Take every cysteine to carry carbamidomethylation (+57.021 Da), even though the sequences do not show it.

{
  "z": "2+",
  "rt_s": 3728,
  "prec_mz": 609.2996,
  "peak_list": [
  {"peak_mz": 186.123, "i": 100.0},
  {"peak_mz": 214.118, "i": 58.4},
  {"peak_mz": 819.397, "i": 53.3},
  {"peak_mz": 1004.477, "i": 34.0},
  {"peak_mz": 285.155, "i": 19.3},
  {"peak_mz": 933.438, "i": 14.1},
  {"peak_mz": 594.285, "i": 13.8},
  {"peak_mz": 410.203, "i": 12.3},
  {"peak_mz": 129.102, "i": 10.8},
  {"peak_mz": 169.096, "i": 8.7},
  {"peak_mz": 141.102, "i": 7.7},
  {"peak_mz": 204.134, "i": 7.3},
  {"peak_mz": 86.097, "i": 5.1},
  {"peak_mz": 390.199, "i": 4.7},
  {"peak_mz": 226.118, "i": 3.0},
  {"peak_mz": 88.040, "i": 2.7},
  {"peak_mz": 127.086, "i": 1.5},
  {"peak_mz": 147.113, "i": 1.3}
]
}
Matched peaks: 129.102: y1-H2O, 147.113: y1, 186.123: a2, 204.134: y2, 214.118: b2, 226.118: PQ internal, 285.155: b3, 390.199: y4, 410.203: y8 2+, 594.285: y6, 819.397: y8, 933.438: y9, 1004.477: y10
Interpretation: NVANPQGFGEGK
P(correct): 99%
Modified residues: none | Molecular formula: C52H80N16O18 | Calculated mass: 1216.5836 Da | Share of listed intensity explained: 93% | Bond coverage: 7 of 11 | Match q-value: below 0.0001 | Protein: Outer-membrane porin D (oprQ, Q88R66) | Precursor neutral mass: 1216.585 Da | Order not shown by the fragments: N1-V2, P5-Q6, G7-F8, G9-E10

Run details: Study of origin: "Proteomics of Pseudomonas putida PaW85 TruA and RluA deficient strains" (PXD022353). The sample material stems from Pseudomonas putida KT2440. The sample: strain: PaW85 (KT2440 isogenic); material: whole cells; genotype: wild type; medium: M9 glucose + casamino acids; time: mid-log phase. Peptides were generated by digestion with trypsin. Instrument: LTQ Orbitrap XL.